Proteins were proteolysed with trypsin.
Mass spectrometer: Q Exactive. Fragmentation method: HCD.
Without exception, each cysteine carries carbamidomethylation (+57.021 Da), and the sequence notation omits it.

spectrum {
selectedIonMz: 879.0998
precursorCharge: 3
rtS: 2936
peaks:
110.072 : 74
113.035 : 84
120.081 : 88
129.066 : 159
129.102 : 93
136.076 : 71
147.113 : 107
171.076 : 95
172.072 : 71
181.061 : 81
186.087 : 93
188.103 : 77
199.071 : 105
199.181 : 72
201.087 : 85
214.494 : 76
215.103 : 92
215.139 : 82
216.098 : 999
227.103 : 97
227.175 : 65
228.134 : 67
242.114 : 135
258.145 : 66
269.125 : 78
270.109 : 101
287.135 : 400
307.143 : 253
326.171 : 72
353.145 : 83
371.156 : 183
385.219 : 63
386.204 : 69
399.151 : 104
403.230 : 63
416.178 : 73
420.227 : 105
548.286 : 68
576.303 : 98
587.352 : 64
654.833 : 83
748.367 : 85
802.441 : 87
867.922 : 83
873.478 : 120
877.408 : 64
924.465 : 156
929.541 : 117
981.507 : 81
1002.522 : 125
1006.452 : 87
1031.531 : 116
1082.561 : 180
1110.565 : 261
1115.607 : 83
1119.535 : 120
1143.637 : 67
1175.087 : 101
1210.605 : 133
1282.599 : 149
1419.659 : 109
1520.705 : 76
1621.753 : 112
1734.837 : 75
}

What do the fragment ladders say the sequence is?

Precursor m/z 879.0998, charge 3+, neutral mass 2634.278 Da.

Reading from the C-terminal end, the y series starts at water plus a proton (19.018):
y1 147.113: +128.095 = K
y2 307.143: +160.030 = C(+57.02)
y3 420.227: +113.084 = L/I
y4 548.286: +128.059 = Q
y6 748.367: +200.081 = a gap that could be A + E
y7 877.408: +129.041 = E
y8 1006.452: +129.044 = E
y9 1119.535: +113.083 = L/I
y10 1282.599: +163.064 = Y
y11 1419.659: +137.060 = H
y12 1520.705: +101.046 = T
y13 1621.753: +101.048 = T
y14 1734.837: +113.084 = L/I
How far from the last y ion to MH+? 900.45 = a gap, left open

The b-ion series, read from the N-terminus, with a start of 1.007 (one proton):
b2 216.098: +215.091 = a gap that could be N + T, or Q + S
b3 287.135: +71.037 = A
b4 416.178: +129.043 = E

From b 416.178, y 1734.837 and the neutral mass: 485.28 = a gap, left open

From these steps alone: [215.091]AE[485.28]LTTHYLEE[200.081]QLCK. Each L may be isoleucine.

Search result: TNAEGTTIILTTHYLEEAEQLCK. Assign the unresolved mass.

215.091 Da is TN, whose residues add up to 215.091.
485.28 Da is GTTII, whose residues add up to 485.285.
200.081 Da is AE, whose residues add up to 200.080.
Peptide mass: 2634.285 Da (calculated).

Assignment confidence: secure
Labelled peaks: {"147.113": "y1", "307.143": "y2", "420.227": "y3", "548.286": "y4", "748.367": "y6", "877.408": "y7", "1006.452": "y8", "1119.535": "y9", "1282.599": "y10", "1419.659": "y11", "1520.705": "y12", "1621.753": "y13", "1734.837": "y14", "867.922": "y14(2+)", "924.465": "y15(2+)", "1031.531": "y17(2+)", "1110.565": "y19(2+)", "1175.087": "y20(2+)", "1210.605": "y21(2+)", "216.098": "b2", "287.135": "b3", "416.178": "b4", "129.102": "y1-18", "199.071": "b2-17", "269.125": "b3-18", "270.109": "b3-17", "399.151": "b4-17", "188.103": "a2", "186.087": "int(NA)", "199.181": "int(II-28)", "201.087": "int(AE)", "215.139": "int(TI)", "227.175": "int(II)", "110.072": "imm H", "136.076": "imm Y"}